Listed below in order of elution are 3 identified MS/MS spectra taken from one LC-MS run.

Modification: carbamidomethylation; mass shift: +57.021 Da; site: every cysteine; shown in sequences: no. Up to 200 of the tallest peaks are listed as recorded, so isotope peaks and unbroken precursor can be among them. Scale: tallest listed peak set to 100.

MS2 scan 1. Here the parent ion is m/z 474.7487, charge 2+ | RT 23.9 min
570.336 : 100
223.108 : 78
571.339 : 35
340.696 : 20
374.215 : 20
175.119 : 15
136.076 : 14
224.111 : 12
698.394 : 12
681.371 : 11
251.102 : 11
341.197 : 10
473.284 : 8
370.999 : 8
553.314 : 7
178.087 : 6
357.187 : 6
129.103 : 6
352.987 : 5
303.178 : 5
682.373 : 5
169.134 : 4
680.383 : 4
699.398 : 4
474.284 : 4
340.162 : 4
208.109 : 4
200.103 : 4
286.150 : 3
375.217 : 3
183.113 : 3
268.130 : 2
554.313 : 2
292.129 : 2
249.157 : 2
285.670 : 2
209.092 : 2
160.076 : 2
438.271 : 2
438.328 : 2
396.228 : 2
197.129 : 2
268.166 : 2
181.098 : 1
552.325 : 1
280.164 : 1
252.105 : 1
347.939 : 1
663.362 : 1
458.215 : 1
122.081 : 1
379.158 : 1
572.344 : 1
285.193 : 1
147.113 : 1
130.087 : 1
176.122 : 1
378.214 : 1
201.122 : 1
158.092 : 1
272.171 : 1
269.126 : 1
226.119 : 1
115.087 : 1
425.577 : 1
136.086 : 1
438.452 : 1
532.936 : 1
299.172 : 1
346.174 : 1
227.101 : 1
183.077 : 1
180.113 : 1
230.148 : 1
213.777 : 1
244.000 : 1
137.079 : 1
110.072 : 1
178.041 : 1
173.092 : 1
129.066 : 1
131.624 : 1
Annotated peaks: 136.076 imm Y, 137.079 imm Y M+1, 158.092 y1-NH3+, 169.134 int. PV-CO, 175.119 y1+, 176.122 y1+ M+1, 197.129 int. PV, 200.103 int. AQ, 223.108 a2+, 224.111 a2+ M+1, 226.119 int. QP, 251.102 b2+, 252.105 b2+ M+1, 268.166 int. PVA, 285.670 y5++, 286.150 y2-NH3+, 292.129 int. YQ, 299.172 int. VAQ, 303.178 y2+, 357.187 y3-NH3+, 374.215 y3+, 375.217 y3+ M+1, 379.158 b3+, 553.314 y5-NH3+, 554.313 y5-NH3+ M+1, 570.336 y5+, 571.339 y5+ M+1, 572.344 y5+ M+2, 681.371 y6-NH3+, 682.373 y6-NH3+ M+1, 698.394 y6+, 699.398 y6+ M+1
Best match: SYQPVAQR (high)
Formula: C41H65N13O13

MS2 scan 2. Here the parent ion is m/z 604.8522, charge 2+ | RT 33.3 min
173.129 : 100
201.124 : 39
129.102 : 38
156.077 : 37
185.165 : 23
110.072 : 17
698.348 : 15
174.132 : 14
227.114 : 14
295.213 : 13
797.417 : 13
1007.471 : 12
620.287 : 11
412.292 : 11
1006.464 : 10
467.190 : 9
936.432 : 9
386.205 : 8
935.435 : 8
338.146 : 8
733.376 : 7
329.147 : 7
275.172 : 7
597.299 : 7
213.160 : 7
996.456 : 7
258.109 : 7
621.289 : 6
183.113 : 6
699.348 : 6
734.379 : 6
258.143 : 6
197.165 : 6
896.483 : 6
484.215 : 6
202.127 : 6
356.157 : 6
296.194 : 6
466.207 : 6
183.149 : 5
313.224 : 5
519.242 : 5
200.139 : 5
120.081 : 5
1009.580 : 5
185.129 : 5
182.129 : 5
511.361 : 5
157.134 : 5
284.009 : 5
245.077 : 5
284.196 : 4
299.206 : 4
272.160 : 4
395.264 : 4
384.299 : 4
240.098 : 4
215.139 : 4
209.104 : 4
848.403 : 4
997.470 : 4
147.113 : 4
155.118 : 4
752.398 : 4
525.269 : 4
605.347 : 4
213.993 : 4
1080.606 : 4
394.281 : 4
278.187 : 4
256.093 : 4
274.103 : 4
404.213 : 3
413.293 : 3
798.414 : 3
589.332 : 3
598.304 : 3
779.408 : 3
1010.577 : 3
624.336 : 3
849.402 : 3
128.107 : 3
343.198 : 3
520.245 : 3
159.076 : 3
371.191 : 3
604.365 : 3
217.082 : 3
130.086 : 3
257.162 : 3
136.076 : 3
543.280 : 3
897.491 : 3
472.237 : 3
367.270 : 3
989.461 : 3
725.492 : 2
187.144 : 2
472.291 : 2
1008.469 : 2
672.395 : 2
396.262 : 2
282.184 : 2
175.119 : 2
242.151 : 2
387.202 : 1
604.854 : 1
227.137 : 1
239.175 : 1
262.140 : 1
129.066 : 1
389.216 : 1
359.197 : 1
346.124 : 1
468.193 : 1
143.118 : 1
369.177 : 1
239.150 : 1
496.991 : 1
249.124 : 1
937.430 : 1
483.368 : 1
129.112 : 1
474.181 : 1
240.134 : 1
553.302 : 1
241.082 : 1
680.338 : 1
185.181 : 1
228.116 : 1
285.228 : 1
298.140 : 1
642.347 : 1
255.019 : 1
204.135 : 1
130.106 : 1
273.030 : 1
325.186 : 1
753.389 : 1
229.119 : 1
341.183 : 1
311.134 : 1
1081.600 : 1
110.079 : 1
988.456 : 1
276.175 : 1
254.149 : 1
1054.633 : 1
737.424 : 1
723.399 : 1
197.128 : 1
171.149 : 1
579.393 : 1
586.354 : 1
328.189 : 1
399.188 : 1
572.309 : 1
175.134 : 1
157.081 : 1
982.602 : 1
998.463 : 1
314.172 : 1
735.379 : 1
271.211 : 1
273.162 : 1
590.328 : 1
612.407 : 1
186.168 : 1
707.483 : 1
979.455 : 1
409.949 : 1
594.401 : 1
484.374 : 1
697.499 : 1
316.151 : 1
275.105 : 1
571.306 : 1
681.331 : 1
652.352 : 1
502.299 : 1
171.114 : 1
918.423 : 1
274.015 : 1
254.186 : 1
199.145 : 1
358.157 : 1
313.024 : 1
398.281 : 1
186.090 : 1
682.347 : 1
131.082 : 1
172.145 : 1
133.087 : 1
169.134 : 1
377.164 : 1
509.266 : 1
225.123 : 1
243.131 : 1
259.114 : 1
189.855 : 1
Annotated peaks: 110.072 imm H, 156.077 y1+, 157.081 y1+ M+1, 172.145 a2+, 182.129 b2-H2O+, 183.113 b2-NH3+, 200.139 b2+, 209.104 y2-H2O+, 227.114 y2+, 228.116 y2+ M+1, 284.196 int. ALV, 285.228 a3+, 295.213 b3-H2O+, 296.194 b3-NH3+, 311.134 int. QEA-H2O, 313.224 b3+, 325.186 int. TIQ-H2O, 329.147 int. QEA, 338.146 y3-H2O+, 343.198 int. TIQ, 356.157 y3+, 371.191 int. IQE, 384.299 a4+, 394.281 b4-H2O+, 395.264 b4-NH3+, 412.292 b4+, 413.293 b4+ M+1, 466.207 y4-H2O+, 467.190 y4-NH3+, 468.193 y4-NH3+ M+1, 472.237 int. TIQE, 483.368 a5+, 484.215 y4+, 484.374 a5+ M+1, 511.361 b5+, 594.401 b6-H2O+, 597.299 y5+, 598.304 y5+ M+1, 604.854 p++, 612.407 b6+, 680.338 y6-H2O+, 697.499 a7+, 698.348 y6+, 699.348 y6+ M+1, 707.483 b7-H2O+, 725.492 b7+, 779.408 y7-H2O+, 797.417 y7+, 798.414 y7+ M+1, 896.483 y8+, 897.491 y8+ M+1, 982.602 b9+, 1080.606 y10+
Best match: KALVVTIQEAH (high)
Formula: C54H93N15O16

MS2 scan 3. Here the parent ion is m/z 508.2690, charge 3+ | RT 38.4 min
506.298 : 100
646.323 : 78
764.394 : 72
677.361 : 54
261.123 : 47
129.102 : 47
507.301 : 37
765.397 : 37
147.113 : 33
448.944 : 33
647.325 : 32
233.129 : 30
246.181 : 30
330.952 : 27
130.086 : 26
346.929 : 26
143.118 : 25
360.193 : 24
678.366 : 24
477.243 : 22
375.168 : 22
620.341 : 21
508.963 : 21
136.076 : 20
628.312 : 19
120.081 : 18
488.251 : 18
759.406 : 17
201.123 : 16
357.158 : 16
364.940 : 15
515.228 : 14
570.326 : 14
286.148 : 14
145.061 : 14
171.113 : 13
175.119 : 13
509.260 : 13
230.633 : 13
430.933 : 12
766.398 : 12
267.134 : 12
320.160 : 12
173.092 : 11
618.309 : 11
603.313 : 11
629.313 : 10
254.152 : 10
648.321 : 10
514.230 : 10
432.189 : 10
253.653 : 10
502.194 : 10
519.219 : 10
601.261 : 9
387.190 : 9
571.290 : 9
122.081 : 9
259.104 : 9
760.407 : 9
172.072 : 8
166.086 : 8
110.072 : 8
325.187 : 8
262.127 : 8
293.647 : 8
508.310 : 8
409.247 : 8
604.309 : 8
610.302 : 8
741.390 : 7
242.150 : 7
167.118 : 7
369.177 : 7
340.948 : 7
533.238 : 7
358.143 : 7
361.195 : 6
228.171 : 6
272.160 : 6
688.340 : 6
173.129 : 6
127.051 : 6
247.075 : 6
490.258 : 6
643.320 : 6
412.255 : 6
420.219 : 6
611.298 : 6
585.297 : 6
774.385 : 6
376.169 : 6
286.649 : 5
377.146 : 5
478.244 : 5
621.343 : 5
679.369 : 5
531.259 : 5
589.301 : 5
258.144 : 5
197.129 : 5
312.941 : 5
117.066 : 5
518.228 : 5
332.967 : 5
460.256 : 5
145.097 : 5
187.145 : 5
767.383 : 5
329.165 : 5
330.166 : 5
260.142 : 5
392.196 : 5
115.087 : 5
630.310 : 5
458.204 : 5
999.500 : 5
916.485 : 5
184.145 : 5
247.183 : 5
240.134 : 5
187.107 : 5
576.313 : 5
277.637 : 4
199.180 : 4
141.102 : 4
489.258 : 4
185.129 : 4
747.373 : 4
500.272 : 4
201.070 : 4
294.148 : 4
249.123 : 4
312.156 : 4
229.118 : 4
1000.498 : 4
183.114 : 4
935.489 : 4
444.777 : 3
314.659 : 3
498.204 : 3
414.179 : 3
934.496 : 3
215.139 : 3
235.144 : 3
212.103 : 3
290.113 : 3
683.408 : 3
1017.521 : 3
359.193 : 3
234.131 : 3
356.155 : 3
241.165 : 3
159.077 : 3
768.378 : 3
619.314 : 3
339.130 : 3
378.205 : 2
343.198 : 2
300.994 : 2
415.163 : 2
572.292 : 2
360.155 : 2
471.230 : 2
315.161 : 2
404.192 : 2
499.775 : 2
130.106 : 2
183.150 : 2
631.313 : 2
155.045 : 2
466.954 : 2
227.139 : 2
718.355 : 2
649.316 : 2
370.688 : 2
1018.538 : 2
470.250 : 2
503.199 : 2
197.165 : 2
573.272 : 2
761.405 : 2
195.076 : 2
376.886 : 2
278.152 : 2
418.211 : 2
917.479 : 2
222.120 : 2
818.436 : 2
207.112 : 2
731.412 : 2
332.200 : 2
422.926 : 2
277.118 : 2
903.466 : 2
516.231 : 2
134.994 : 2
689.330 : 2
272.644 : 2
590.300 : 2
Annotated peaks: 117.066 int. SG-CO, 127.051 int. SG-H2O, 129.102 y1-H2O+, 130.086 y1-NH3+, 130.106 y1-H2O+ M+1, 136.076 imm Y, 143.118 int. GL-CO, 145.061 int. SG, 147.113 y1+, 159.077 int. TG, 171.113 int. GL, 172.072 int. GN, 173.129 int. LS-CO, 183.114 int. LS-H2O, 187.145 int. IT-CO, 197.129 int. IT-H2O, 201.123 int. LS, 212.103 int. NP, 215.139 int. IT, 228.171 y2-H2O+, 229.118 int. DI, 233.129 int. PY-CO, 234.131 int. PY-CO M+1, 240.134 int. GLS-H2O, 246.181 y2+, 247.075 int. MD, 247.183 y2+ M+1, 253.653 y4++, 254.152 int. ITG-H2O, 258.144 int. GLS, 259.104 int. SGN, 260.142 b2+, 261.123 int. PY, 262.127 int. PY M+1, 272.160 int. ITG, 286.148 b5-H2O++, 286.649 b5-H2O++ M+1, 312.156 int. DIT-H2O, 314.659 b6-H2O++, 330.166 int. DIT, 356.155 int. SGNP, 357.158 b3-H2O+, 358.143 b3-NH3+, 359.193 int. TGLS, 360.193 int. PYV, 361.195 int. PYV M+1, 375.168 b3+, 376.169 b3+ M+1, 387.190 int. DITG, 409.247 y3+, 432.189 int. GNPY, 460.256 a4+, 471.230 b4-NH3+, 488.251 b4+, 489.258 b4+ M+1, 506.298 y4+, 507.301 y4+ M+1, 571.290 b5-H2O+, 572.292 b5-H2O+ M+1, 589.301 b5+, 590.300 b5+ M+1, 603.313 y5-NH3+, 620.341 y5+, 621.343 y5+ M+1, 628.312 b6-H2O+, 629.313 b6-H2O+ M+1, 630.310 b6-H2O+ M+2, 631.313 b6-H2O+ M+3, 646.323 b6+, 647.325 b6+ M+1, 677.361 y6+, 678.366 y6+ M+1, 679.369 y6+ M+2, 731.412 a7+, 741.390 b7-H2O+, 747.373 y7-NH3+, 759.406 b7+, 760.407 b7+ M+1, 761.405 b7+ M+2, 764.394 y7+, 765.397 y7+ M+1, 766.398 y7+ M+2, 903.466 b9+, 916.485 y9-H2O+, 934.496 y9+, 999.500 b10-H2O+, 1000.498 b10-H2O+ M+1
Best match: KMDITGLSGNPYVK (high)
Formula: C67H111N17O21S

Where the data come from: Taxon: Homo sapiens. Fragmentation | HCD.